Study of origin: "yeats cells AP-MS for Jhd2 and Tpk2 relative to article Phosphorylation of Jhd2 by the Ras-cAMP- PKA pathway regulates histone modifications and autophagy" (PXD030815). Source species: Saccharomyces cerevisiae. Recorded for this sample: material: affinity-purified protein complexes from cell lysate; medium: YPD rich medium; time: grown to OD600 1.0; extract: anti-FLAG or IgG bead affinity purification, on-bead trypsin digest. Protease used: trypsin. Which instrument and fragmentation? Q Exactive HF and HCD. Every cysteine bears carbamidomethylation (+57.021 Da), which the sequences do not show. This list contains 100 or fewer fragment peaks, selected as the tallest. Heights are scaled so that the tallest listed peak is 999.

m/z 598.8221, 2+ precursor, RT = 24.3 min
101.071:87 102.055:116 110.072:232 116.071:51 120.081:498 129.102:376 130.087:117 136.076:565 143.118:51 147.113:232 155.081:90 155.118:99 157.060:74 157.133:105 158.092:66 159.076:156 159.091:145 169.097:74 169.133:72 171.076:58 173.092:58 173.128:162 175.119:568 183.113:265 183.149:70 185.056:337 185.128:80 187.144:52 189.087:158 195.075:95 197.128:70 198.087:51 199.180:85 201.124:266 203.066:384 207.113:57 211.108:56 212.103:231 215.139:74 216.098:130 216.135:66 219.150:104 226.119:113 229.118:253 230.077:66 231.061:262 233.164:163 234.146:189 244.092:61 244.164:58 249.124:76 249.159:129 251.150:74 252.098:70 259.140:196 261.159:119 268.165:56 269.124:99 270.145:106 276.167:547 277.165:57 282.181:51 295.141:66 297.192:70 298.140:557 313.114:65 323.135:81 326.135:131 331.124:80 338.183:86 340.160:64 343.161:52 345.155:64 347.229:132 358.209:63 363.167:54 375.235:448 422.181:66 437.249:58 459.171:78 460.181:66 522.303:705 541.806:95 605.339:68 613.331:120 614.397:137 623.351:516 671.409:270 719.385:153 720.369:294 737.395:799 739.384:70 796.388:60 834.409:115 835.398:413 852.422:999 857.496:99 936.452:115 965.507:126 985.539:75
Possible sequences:
1. NPGAWGPGIISK [0.90]
Modifications: none
Calculated monoisotopic mass: 1195.6350 Da
Organism: Saccharomyces cerevisiae
Order taken from the database: P7-I9
Matched peaks:
y1	147.113
y2	234.146
y3	347.229
y6	614.397
y7	671.409
y8	857.496
y10	985.539
y11++	541.806
b2	212.103
b3	269.124
b4	340.160
y1-H2O	129.102
y1-NH3	130.087
y2-H2O	216.135
b2-NH3	195.075
b3-NH3	252.098
b4-NH3	323.135
immonium W	159.091